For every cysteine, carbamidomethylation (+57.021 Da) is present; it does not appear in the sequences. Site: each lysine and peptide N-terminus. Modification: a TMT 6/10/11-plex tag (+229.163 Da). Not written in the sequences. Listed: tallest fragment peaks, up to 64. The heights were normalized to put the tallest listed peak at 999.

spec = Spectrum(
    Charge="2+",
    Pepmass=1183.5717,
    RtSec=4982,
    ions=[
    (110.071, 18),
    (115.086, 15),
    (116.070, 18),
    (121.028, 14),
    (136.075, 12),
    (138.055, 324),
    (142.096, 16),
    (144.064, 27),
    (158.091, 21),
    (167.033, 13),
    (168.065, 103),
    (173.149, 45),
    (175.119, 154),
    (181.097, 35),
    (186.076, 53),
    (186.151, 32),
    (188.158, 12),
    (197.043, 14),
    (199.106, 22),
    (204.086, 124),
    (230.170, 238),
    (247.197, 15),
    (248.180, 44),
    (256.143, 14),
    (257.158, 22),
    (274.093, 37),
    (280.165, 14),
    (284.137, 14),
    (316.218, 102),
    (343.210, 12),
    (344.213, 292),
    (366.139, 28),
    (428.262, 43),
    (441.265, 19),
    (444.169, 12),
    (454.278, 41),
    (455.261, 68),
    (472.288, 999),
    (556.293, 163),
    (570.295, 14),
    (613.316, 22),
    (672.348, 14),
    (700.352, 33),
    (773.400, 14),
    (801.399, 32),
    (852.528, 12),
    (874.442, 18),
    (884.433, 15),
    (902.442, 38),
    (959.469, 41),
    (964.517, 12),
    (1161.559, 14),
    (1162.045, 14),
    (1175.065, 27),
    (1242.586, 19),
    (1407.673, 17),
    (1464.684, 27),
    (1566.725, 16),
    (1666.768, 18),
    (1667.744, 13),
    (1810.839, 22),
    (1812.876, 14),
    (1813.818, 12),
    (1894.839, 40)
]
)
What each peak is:
y1	175.119
y4	472.288
y8	964.517
y11	1407.673
y12	1464.684
y16	1810.839
b1	344.213
b2	441.265
b3	556.293
b4	613.316
b5	700.352
b6	801.399
b7	902.442
b8	959.469
b10	1242.586
b15	1894.839
y1-NH3	158.091
y2-NH3	257.158
y4-H2O	454.278
y4-NH3	455.261
y5-NH3	570.295
b7-H2O	884.433
a1	316.218
a5	672.348
a6	773.400
a7	874.442
precursor-NH3++	1175.065
internal PT-H2O	181.097
internal PT	199.106
internal PW-CO	256.143
internal PW	284.137
internal PWC	444.169
immonium Y	136.075
whole tag	230.170
Best match: NPDGSTTGPWCYTIDPTVR
Estimated confidence: very strong
Mods: only the fixed ones
Elemental formula: C100[13C]4H157N26[15N]O34S
Calculated mass: 2365.1212 Da
Error: +3.3 ppm
Explained intensity: 70%
Bonds covered: 12 of 18
Protein: Prothrombin (F2, A0A8C0SEK6)
Residues: 158-176
Species: Canis lupus
Precursor neutral mass: 2365.129 Da

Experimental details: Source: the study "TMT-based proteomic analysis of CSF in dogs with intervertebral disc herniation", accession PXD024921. This one is from Canis lupus familiaris. CSF proteins (35 µg) reduced, alkylated, acetone-precipitated, trypsin-digested, TMT 10-plex labelled with pooled internal standard (131); nano-LC on 50 cm PepMap C18, 120 min gradient, Q Exactive Plus positive DDA Top8. The sample: material: cerebrospinal fluid; multiplexed groups: intervertebral disc herniation and healthy control, with pooled internal standard. The protease used was trypsin. Analysis was carried out on Q Exactive Plus.